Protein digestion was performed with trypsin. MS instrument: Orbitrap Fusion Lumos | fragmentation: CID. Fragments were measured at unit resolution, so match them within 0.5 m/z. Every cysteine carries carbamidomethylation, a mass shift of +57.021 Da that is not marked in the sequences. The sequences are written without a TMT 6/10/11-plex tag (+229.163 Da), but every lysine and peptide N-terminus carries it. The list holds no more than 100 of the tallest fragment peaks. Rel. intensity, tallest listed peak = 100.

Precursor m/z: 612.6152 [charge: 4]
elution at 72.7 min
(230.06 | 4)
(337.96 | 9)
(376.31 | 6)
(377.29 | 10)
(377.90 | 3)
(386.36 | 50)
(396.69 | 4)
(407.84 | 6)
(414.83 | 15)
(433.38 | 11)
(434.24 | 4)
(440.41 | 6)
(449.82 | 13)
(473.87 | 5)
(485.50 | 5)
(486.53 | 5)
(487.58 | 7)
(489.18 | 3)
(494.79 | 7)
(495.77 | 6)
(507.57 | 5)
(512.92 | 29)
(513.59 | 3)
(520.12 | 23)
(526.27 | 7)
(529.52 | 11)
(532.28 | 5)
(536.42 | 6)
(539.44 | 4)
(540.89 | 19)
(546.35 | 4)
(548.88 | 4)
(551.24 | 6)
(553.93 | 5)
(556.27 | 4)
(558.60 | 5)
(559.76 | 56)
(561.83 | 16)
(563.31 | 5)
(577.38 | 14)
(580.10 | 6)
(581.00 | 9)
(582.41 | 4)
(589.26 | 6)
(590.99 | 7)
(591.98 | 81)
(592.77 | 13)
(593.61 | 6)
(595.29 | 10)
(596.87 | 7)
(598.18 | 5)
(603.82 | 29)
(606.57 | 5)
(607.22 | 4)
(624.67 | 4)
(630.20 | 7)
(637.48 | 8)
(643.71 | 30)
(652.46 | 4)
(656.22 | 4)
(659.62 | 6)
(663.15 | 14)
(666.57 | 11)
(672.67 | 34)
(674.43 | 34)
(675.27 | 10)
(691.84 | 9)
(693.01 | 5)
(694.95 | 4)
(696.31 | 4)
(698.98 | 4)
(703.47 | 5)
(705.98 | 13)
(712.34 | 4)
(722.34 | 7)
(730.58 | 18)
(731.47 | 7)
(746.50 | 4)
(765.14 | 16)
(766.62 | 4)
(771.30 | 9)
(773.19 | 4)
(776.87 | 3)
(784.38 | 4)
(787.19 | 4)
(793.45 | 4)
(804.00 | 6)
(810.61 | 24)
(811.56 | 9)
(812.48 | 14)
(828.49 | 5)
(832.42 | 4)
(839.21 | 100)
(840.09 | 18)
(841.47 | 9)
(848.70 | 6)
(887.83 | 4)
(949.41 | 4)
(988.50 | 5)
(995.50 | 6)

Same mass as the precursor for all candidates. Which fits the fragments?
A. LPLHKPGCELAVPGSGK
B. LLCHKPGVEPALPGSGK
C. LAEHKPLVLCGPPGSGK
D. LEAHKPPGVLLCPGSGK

Candidate C. Count of matched b and y ions: 16 for A, 17 for B, 27 for C and 17 for D.

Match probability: 99%
Peak labels: y1 376.31; y2 433.38; y4 577.38; y5 674.43; y5^2 337.96; y6 771.30; y7 828.49; y7^2 414.83; y8 988.50; y12^2 705.98; b8^3 449.82; b9^2 730.58; b10^3 540.89; b11^2 839.21; b11^3 559.76; b14^3 643.71; b15^3 672.67; a2 386.36; y10-H2O^2 or b12^3 591.98; b10^2 or y7-H2O 810.61; y2 M+1 434.24; y5 M+1 675.27